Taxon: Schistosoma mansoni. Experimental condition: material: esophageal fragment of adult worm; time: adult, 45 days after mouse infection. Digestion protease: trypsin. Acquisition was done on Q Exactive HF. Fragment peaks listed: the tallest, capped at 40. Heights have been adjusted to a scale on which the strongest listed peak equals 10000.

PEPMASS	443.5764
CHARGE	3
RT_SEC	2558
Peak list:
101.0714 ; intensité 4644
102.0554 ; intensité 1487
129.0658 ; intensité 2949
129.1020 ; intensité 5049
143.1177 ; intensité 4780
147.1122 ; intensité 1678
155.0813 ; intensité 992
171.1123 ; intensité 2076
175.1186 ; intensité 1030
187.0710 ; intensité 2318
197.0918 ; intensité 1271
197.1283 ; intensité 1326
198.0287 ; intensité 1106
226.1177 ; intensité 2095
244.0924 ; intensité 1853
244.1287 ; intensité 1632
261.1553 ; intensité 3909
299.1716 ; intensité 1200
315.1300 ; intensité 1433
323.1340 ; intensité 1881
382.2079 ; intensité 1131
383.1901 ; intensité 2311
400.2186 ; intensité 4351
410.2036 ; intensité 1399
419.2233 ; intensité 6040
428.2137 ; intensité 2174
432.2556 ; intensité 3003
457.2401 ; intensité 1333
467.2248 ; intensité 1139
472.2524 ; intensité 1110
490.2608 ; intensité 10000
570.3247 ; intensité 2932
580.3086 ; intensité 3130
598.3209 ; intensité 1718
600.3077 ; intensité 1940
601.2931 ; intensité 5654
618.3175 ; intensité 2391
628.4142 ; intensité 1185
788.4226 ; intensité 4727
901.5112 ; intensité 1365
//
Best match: AGEGIIGLQAGTNK 0.99
Modified residues: none
Share of listed intensity explained: 81%
Bond coverage: 10 of 13
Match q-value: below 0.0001
Taxon: Schistosoma mansoni
Measured neutral mass: 1327.707 Da
Residues the ladder does not order: A1-G2, E3-G4, G11-T12
Assignments:
y1: 147.1122
y2: 261.1553
y4: 419.2233
y5: 490.2608
y6: 618.3175
y8: 788.4226
y9: 901.5112
b2: 129.0658
b4: 315.1300
b5: 428.2137
b7: 598.3209
y1-H2O: 129.1020
y2-NH3: 244.1287
y5-H2O: 472.2524
y6-H2O: 600.3077
y6-NH3: 601.2931
b5-H2O: 410.2036
b7-H2O: 580.3086
a2: 101.0714
a5: 400.2186
a7: 570.3247
internal GI-CO: 143.1177
internal GI: 171.1123
internal GE: 187.0710
internal GEG: 244.0924
internal GLQ: 299.1716
imm(E): 102.0554